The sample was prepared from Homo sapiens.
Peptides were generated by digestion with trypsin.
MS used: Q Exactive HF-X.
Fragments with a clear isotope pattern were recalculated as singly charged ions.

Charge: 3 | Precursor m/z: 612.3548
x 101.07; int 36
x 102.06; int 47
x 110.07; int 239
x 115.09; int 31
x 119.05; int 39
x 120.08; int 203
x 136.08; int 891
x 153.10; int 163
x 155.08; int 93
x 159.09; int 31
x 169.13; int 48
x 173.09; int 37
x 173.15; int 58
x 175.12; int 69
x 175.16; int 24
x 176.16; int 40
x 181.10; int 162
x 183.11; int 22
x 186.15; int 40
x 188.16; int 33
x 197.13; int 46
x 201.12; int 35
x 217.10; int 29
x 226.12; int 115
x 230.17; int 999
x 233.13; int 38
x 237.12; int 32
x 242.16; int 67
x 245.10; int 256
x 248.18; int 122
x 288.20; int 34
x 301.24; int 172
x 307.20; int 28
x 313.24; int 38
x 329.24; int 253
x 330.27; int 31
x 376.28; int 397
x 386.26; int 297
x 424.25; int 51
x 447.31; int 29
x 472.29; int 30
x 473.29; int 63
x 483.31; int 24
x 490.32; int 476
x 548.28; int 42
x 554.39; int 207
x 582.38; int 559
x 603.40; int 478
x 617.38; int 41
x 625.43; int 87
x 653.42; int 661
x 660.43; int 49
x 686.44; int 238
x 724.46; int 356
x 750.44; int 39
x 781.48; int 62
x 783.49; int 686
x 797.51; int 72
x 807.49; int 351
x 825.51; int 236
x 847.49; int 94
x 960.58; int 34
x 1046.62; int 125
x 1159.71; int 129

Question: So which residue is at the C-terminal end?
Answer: Lysine, written K.

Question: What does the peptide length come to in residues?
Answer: Length: 13 residues.

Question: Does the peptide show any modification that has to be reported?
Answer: The answer is yes: a TMT 6/10/11-plex tag on the N-terminus, oxidation on M10 and a TMT 6/10/11-plex tag on K13.

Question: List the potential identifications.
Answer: (tmt)-VGPVAATYPM(ox)LNK(tmt) - high

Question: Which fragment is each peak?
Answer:
- imm. Y, 136.08
- internal GP, 155.08
- internal PV-CO, 169.13
- internal AT, 173.09
- internal PV, 197.13
- internal PM(ox)-CO, 217.10
- intact tag, 230.17
- internal PM(ox), 245.10
- a1, 301.24
- b1, 329.24
- y1, 376.28
- b2, 386.26
- y5^2, 424.25
- y2-NH3, 473.29
- b3, 483.31
- y2, 490.32
- a4, 554.39
- b4, 582.38
- y3, 603.40
- a5, 625.43
- b5, 653.42
- y4-CH4SO, 686.44
- b6, 724.46
- y4, 750.44
- y5-CH4SO, 783.49
- a7, 797.51
- b7-H2O, 807.49
- b7, 825.51
- y5, 847.49

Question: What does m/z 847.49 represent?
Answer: m/z 847.49 = y5; the last 5 residues (PMLNK), charge 1+.